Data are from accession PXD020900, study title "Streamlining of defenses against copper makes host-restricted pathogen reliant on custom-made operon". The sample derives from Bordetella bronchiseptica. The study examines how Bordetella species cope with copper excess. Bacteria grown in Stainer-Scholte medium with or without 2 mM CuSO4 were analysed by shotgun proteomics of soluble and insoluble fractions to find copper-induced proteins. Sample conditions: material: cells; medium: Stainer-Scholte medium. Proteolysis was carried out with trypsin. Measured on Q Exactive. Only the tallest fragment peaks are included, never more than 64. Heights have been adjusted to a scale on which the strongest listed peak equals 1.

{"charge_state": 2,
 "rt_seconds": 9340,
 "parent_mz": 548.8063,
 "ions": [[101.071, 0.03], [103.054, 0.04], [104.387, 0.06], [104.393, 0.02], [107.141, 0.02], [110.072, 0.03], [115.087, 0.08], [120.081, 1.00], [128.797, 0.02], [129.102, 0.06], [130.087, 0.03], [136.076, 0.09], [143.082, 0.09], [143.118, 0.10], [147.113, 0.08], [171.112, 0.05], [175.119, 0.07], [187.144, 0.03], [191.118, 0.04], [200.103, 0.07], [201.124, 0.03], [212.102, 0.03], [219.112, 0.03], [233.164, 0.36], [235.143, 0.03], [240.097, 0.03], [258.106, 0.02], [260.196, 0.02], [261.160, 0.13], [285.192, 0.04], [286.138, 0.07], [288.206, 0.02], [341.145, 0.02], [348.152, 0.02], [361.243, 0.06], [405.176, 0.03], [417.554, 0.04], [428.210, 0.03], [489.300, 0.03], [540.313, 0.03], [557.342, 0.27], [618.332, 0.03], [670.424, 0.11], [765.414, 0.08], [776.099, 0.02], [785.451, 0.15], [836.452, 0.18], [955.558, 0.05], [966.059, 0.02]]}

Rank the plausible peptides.
#1 FLAFEQTLK (0.99)

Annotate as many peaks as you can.
120.081 -> F immonium; 233.164 -> a2; 836.452 -> y7; 261.160 -> b2; 147.113 -> y1; 765.414 -> y6; 129.102 -> y1-18; 361.243 -> y3; 191.118 -> internal AF-28; 219.112 -> internal AF; 405.176 -> internal FEQ; 130.087 -> y1-17; 489.300 -> y4; 101.071 -> Q immonium; 240.097 -> internal EQ-18; 258.106 -> internal EQ; 348.152 -> internal AFE; 260.196 -> y2

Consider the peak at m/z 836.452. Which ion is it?
m/z 836.452 is y7: the last 7 residues (AFEQTLK), charge 1+.

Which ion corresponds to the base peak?
The peak at m/z 120.081 is assigned to F immonium, which represents the immonium ion of phenylalanine.